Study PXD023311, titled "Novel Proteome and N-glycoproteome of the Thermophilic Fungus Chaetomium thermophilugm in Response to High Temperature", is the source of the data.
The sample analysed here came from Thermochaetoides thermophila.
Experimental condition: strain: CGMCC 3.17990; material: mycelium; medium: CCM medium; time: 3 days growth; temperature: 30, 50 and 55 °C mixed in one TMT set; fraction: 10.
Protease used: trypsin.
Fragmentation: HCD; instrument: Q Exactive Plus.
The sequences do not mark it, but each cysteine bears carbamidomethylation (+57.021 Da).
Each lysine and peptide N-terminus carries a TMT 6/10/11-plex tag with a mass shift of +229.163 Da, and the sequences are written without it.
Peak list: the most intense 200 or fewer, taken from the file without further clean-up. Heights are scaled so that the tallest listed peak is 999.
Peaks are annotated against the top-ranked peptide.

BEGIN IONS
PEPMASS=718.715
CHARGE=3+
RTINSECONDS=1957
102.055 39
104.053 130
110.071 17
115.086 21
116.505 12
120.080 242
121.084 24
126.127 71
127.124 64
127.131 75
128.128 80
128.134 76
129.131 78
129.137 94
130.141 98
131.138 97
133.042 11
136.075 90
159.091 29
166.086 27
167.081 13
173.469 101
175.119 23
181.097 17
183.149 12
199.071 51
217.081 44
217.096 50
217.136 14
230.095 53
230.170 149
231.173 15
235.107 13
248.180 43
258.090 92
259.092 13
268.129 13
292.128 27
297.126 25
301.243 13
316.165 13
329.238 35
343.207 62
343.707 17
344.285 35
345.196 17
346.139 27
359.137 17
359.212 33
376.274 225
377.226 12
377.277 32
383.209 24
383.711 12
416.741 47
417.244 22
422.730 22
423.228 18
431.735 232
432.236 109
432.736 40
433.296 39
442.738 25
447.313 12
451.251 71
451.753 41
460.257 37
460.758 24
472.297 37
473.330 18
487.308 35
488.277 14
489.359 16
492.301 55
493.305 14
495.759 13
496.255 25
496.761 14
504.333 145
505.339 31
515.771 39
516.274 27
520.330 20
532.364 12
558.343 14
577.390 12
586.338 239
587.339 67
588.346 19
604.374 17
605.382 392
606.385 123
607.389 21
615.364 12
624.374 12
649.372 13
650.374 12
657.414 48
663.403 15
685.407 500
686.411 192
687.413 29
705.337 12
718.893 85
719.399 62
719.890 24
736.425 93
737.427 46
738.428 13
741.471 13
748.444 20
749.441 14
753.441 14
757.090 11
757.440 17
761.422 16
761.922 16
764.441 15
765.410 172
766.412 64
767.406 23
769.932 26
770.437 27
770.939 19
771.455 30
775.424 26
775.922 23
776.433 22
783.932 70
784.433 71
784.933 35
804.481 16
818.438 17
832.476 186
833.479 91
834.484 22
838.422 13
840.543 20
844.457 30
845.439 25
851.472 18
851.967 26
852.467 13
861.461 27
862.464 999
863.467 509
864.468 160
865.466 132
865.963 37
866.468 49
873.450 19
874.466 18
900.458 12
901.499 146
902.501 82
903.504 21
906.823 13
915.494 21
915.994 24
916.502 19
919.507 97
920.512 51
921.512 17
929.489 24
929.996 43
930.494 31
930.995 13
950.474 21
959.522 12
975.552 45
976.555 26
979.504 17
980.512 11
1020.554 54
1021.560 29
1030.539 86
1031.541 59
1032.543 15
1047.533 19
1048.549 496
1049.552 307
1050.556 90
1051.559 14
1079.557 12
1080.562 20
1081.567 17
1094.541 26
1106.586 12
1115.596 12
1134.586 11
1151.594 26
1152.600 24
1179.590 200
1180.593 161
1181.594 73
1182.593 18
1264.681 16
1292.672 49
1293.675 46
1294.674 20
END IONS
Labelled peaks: 376.274 -> y1+ +K; 504.333 -> y2+ +Q; 605.382 -> y3+ +T; 765.410 -> y4+ +C; 383.209 -> y4++; 862.464 -> y5+ +P; 431.735 -> y5++; 975.552 -> y6+ +L; 488.277 -> y6++; 1106.586 -> y7+ +M; 359.212 -> b1+ +E; 472.297 -> b2+ +L; 586.338 -> b3+ +N; 685.407 -> b4+ +V; 832.476 -> b5+ +F; 919.507 -> b6+ +S; 1048.549 -> b7+ +E; 1179.590 -> b8+ +M; 1292.672 -> b9+ +L; 487.308 -> y2-NH3+; 844.457 -> y5-H2O+; 845.439 -> y5-NH3+; 422.730 -> y5-H2O++; 901.499 -> b6-H2O+; 1030.539 -> b7-H2O+; 558.343 -> a3+; 657.414 -> a4+; 804.481 -> a5+; 1020.554 -> a7+; 1151.594 -> a8+; 1264.681 -> a9+; 199.071 -> int SE-H2O; 217.081 -> int SE; 217.096 -> int FS-H2O; 230.095 -> int PC-CO; 235.107 -> int FS; 258.090 -> int PC; 359.137 -> int PCT; 102.055 -> immonium E; 104.053 -> immonium M; 120.080 -> immonium F; 133.042 -> immonium C(cam); 230.170 -> tag ion; 126.127 -> reporter; 127.124 -> reporter; 127.131 -> reporter; 128.128 -> reporter; 128.134 -> reporter; 129.131 -> reporter; 129.137 -> reporter; 130.141 -> reporter; 131.138 -> reporter; 121.084 -> immonium F isotope; 231.173 -> tag ion isotope; 259.092 -> int PC isotope; 377.277 -> y1+ isotope; 383.711 -> y4++ isotope; 423.228 -> y5-H2O++ isotope; 432.236 -> y5++ isotope; 432.736 -> y5++ 2nd isotope; 505.339 -> y2+ isotope; 587.339 -> b3+ isotope; 588.346 -> b3+ 2nd isotope; 606.385 -> y3+ isotope; 607.389 -> y3+ 2nd isotope; 686.411 -> b4+ isotope; 687.413 -> b4+ 2nd isotope; 766.412 -> y4+ isotope; 833.479 -> b5+ isotope; 834.484 -> b5+ 2nd isotope; 863.467 -> y5+ isotope; 864.468 -> y5+ 2nd isotope; 865.466 -> y5+ 3rd isotope; 902.501 -> b6-H2O+ isotope; 903.504 -> b6-H2O+ 2nd isotope; 920.512 -> b6+ isotope; 921.512 -> b6+ 2nd isotope; 976.555 -> y6+ isotope; 1021.560 -> a7+ isotope; 1031.541 -> b7-H2O+ isotope; 1032.543 -> b7-H2O+ 2nd isotope; 1049.552 -> b7+ isotope; 1050.556 -> b7+ 2nd isotope; 1051.559 -> b7+ 3rd isotope; 1152.600 -> a8+ isotope; 1180.593 -> b8+ isotope; 1181.594 -> b8+ 2nd isotope; 1182.593 -> b8+ 3rd isotope; 1293.675 -> b9+ isotope; 1294.674 -> b9+ 2nd isotope
Peptide call: ELNVFSEMLPCTQK
ID confidence: 0.99
Share of listed intensity explained: 76%; Bonds covered: 13 of 13; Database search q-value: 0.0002; Protein match: GMP synthase [glutamine-hydrolyzing] (CTHT_0036600, G0S7K1); Residues: 30-43; Taxon: Chaetomium thermophilum; Residues the ladder does not order: none